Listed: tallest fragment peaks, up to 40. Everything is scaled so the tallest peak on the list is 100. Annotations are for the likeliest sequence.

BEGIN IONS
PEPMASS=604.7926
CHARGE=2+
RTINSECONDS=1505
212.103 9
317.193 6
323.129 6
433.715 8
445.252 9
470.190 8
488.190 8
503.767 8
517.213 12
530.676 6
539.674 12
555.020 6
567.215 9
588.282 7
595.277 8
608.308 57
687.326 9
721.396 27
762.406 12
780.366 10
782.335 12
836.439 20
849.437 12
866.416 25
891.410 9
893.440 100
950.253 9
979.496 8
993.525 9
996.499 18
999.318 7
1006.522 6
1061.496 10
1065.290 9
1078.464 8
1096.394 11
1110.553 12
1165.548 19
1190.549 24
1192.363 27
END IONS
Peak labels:
- y3, 317.19
- y4, 445.25
- b5-H2O, 470.19
- b5, 488.19
- y9++, 503.77
- y5, 608.31
- y6, 721.40
- y7, 836.44
- y8, 893.44
- y9, 1006.52
Top candidate: SDIGDLYQAAR 0.99
Mods: none; Elemental formula: C51H81N15O19; Calculated mass: 1207.5833 Da; Error: -10.5 ppm; Cleavages seen: 7 of 10; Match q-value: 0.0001; Protein match: Beta-galactosidase (PDIGIT_LOCUS7232, A0A9W4UD46); Protein positions: 628-638; Organism: Periconia digitata

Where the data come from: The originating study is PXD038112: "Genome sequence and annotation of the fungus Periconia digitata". Species: Periconia digitata. Sample conditions: strain: Y3 (CNCM I-4278); material: mycelium. Proteolytic enzyme: trypsin. The measurements were made on timsTOF Pro.